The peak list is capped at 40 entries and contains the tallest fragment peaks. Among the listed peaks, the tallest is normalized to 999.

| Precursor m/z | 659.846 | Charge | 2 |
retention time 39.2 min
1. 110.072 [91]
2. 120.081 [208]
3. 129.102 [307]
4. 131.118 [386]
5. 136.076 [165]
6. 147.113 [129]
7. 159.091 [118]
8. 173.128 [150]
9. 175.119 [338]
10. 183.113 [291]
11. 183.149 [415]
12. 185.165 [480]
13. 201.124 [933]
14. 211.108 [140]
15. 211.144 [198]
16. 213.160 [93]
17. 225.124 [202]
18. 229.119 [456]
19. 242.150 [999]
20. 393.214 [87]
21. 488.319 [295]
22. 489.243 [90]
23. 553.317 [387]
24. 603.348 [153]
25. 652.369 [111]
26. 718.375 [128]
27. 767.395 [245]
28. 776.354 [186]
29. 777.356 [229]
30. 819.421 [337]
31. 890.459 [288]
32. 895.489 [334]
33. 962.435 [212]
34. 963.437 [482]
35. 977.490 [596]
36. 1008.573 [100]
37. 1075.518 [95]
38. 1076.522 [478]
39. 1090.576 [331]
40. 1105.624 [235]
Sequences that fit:
  EVLSATDDLSIR: 99%
Calculated mass: 1317.6776 Da
Matched intensity: 35%
Measured neutral mass: 1317.677 Da
Assigned peaks:
1. 110.072 [91] = n/a
2. 120.081 [208] = n/a
3. 129.102 [307] = n/a
4. 131.118 [386] = n/a
5. 136.076 [165] = n/a
6. 147.113 [129] = n/a
7. 159.091 [118] = n/a
8. 173.128 [150] = n/a
9. 175.119 [338] = y1
10. 183.113 [291] = n/a
11. 183.149 [415] = n/a
12. 185.165 [480] = n/a
13. 201.124 [933] = a2
14. 211.108 [140] = b2-H2O
15. 211.144 [198] = n/a
16. 213.160 [93] = n/a
17. 225.124 [202] = n/a
18. 229.119 [456] = b2
19. 242.150 [999] = n/a
20. 393.214 [87] = n/a
21. 488.319 [295] = y4
22. 489.243 [90] = n/a
23. 553.317 [387] = n/a
24. 603.348 [153] = y5
25. 652.369 [111] = n/a
26. 718.375 [128] = y6
27. 767.395 [245] = n/a
28. 776.354 [186] = n/a
29. 777.356 [229] = n/a
30. 819.421 [337] = y7
31. 890.459 [288] = y8
32. 895.489 [334] = n/a
33. 962.435 [212] = n/a
34. 963.437 [482] = n/a
35. 977.490 [596] = y9
36. 1008.573 [100] = n/a
37. 1075.518 [95] = n/a
38. 1076.522 [478] = n/a
39. 1090.576 [331] = y10
40. 1105.624 [235] = n/a
Further peaks fit a co-eluting peptide: LQLWDTAGQER (2+), giving 242.150 (b2), 489.243 (y4), 776.354 (y7), 962.435 (y8), 1075.518 (y9)

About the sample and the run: The specimen is from Macrostomum lignano. The enzyme used for digestion was trypsin. Tandem mass spectra were obtained on Q Exactive by means of HCD fragmentation.